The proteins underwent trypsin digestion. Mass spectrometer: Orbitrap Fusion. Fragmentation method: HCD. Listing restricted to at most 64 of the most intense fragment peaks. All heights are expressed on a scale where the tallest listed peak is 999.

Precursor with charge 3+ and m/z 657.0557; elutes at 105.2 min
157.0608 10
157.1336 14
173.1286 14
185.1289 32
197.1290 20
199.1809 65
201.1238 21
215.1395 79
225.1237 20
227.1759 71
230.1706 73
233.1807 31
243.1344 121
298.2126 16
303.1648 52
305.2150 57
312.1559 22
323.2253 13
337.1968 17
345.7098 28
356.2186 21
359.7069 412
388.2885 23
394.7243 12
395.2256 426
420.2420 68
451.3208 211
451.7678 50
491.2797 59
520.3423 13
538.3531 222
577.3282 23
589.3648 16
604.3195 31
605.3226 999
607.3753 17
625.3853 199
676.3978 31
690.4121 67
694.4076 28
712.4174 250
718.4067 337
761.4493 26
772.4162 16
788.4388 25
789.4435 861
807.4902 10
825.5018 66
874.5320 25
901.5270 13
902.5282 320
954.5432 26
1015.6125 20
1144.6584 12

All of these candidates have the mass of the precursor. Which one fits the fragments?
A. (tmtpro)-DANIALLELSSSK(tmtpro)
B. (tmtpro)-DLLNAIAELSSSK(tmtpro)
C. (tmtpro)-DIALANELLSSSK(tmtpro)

A fits best.

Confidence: high, 99%
Peaks accounted for: y1 451.3208; y2 538.3531; y3 625.3853; y4 712.4174; y5 825.5018; y6 954.5432; b1 420.2420; b2 491.2797; b3 605.3226; b4 718.4067; b5 789.4435; b6 902.5282; b7 1015.6125; b8 1144.6584; y2-H2O 520.3423; y3-H2O 607.3753; y4-H2O 694.4076; y5-H2O 807.4902; b5-NH3 772.4162; a3 577.3282; a4 690.4121; a5 761.4493; a6 874.5320; internal IA-CO 157.1336; internal LS-CO 173.1286; internal IA 185.1289; internal LL-CO 199.1809; internal LS 201.1238; internal LE-CO 215.1395; internal LE-H2O 225.1237; internal LL 227.1759; internal LE 243.1344; internal IAL 298.2126; internal LLE 356.2186; cleaved tag 305.2150